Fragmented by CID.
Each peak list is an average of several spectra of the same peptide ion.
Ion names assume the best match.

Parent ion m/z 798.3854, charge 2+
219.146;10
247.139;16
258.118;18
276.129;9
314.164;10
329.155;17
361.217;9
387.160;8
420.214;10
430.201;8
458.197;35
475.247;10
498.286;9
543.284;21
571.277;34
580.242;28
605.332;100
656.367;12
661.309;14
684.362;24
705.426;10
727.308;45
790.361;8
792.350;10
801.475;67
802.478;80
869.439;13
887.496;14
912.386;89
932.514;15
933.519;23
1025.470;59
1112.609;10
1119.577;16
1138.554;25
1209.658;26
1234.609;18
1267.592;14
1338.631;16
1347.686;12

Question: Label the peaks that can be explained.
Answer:
420.214  y4
580.242  y5
727.308  y6
912.386  y8
1025.470  y9
1138.554  y10
1267.592  y11
1338.631  y12
258.118  b2
329.155  b3
458.197  b4
571.277  b5
684.362  b6
869.439  b8
661.309  y12-NH3^2
430.201  a4
543.284  a5
656.367  a6
314.164  int(AEL)
387.160  int(WAE)

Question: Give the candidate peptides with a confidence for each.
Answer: AWAELLNAFC(+57.02)TSGR (0.99)